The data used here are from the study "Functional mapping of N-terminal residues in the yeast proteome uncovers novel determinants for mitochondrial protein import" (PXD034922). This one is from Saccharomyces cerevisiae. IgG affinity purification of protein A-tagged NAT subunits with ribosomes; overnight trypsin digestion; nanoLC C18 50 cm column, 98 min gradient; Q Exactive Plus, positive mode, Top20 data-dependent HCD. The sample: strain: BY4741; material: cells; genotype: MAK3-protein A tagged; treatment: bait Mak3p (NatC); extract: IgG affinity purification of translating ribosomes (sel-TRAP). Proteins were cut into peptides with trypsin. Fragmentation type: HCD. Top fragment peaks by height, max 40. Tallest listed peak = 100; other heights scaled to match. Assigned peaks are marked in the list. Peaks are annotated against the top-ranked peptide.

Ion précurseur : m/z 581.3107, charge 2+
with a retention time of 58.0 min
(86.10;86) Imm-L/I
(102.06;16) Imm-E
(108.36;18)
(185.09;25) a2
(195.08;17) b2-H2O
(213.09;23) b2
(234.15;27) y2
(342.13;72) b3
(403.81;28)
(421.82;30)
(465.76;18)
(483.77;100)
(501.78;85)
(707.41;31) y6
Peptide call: DPELVNFLSK
P(correct): 0.90
Modified residues: none
Elemental formula: C53H84N12O17
Monoisotopic mass: 1160.6077 Da
Mass error: -0.8 ppm
Explained intensity: 51%
Bond coverage: 4 of 9
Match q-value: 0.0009
Protein: F-actin capping regulator BSP1 (BSP1, Q06604)
Residues: 7-16
Taxon: Saccharomyces cerevisiae
Neutral mass: 1160.607 Da
Stretches of unproven order: D1-P2, V5-L8, S9-K10